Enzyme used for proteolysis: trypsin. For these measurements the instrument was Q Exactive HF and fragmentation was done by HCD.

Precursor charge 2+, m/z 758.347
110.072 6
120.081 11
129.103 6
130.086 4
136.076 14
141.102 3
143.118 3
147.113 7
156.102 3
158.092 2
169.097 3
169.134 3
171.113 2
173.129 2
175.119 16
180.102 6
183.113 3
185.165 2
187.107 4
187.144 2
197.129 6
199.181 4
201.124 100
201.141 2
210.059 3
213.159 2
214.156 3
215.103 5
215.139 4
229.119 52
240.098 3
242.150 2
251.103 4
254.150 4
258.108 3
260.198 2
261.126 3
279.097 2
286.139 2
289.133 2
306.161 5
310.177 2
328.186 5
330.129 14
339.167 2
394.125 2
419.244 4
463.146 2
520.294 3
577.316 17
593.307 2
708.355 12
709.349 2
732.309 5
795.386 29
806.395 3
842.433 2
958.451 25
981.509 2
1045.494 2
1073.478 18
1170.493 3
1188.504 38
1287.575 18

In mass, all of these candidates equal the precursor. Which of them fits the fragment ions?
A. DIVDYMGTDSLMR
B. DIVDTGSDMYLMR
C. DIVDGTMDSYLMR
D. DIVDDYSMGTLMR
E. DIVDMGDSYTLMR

Option D. Looking at matched b and y ions, we get 8 for A, 8 for B, 9 for C, 13 for D and 9 for E.

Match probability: 99%
Identified fragments:
m/z 136.076: Y immonium
m/z 158.092: y1-NH3
m/z 175.119: y1
m/z 185.165: internal IV-CO
m/z 187.107: internal VD-CO
m/z 187.144: internal TL-CO
m/z 197.129: internal TL-H2O
m/z 201.124: a2
m/z 213.159: internal IV
m/z 215.103: internal VD
m/z 215.139: internal TL
m/z 229.119: b2
m/z 251.103: internal YS
m/z 279.097: internal DY
m/z 289.133: y2-NH3
m/z 306.161: y2
m/z 310.177: b3-H2O
m/z 328.186: b3
m/z 330.129: internal VDD
m/z 394.125: internal DDY
m/z 419.244: y3
m/z 520.294: y4
m/z 577.316: y5
m/z 708.355: y6
m/z 795.386: y7
m/z 958.451: y8
m/z 1073.478: y9
m/z 1170.493: y10-H2O
m/z 1188.504: y10
m/z 1287.575: y11